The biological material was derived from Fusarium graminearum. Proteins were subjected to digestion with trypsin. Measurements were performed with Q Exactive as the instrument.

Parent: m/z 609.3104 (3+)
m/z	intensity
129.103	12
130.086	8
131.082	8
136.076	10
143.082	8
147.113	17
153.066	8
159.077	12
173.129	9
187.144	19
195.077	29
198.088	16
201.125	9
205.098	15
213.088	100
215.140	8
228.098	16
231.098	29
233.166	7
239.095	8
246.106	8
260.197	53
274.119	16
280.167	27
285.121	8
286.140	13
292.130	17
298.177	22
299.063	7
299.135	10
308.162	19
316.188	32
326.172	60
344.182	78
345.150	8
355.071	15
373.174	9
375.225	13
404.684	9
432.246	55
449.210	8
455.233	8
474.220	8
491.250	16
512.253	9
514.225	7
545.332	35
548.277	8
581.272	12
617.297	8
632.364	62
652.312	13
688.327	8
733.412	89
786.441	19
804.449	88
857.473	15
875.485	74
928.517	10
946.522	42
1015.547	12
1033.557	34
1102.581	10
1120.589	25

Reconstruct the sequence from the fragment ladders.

The 3+ precursor ion, m/z 609.3104, has neutral mass 1824.909 Da.

Take water plus a proton (19.018) as the start and read the y series from the C-terminus:
y1 147.113: +128.095 = K
y2 260.197: +113.084 = L/I
y3 375.225: +115.028 = D
y4 432.246: +57.021 = G
y5 545.332: +113.086 = L/I
y6 632.364: +87.032 = S
y7 733.412: +101.048 = T
y8 804.449: +71.037 = A
y9 875.485: +71.036 = A
y10 946.522: +71.037 = A
y11 1033.557: +87.035 = S
y12 1120.589: +87.032 = S
From the final y ion to the full peptide (MH+): 705.33 = residues left unassigned

b ladder, read from the N-terminal end, beginning with a proton (1.007):
b2 231.098: +230.091 = tentatively E + T, or M + V, order unknown
b3 344.182: +113.084 = L/I
b4 491.250: +147.068 = F
b5 548.277: +57.027 = G

Joining the ladders at b 548.277 and y 1120.589: 158.06 = tentatively A + S, or G + T, order unknown

What the steps support is (230.091 Da)LFG(158.06 Da)SSAAATSLGDLK; they leave the rest open. I and L are not distinguished.

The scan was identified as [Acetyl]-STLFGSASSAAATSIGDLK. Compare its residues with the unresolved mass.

230.091 Da is [Acetyl]-ST, whose residues add up to 230.090.
158.06 Da is SA, whose residues add up to 158.069.
Calculated mass 1824.911 Da; observed 1824.909 Da.

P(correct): 0.99
Annotation: 129.103 (y1-H2O) | 130.086 (y1-NH3) | 131.082 (SA-CO internal) | 143.082 (AA internal) | 147.113 (y1) | 159.077 (SA internal) | 173.129 (SI-CO internal) | 187.144 (TL-CO internal) | 201.125 (SI internal) | 205.098 (FG internal) | 213.088 (b2-H2O) | 215.140 (TL internal) | 231.098 (b2) | 260.197 (y2) | 274.119 (FGS-H2O internal) | 286.140 (IGD internal) | 292.130 (FGS internal) | 316.188 (a3) | 326.172 (b3-H2O) | 344.182 (b3) | 373.174 (SIGD internal) | 375.225 (y3) | 432.246 (y4) | 491.250 (b4) | 545.332 (y5) | 548.277 (b5) | 617.297 (b6-H2O) | 632.364 (y6) | 688.327 (b7-H2O) | 733.412 (y7) | 786.441 (y8-H2O) | 804.449 (y8) | 857.473 (y9-H2O) | 875.485 (y9) | 928.517 (y10-H2O) | 946.522 (y10) | 1015.547 (y11-H2O) | 1033.557 (y11) | 1102.581 (y12-H2O) | 1120.589 (y12)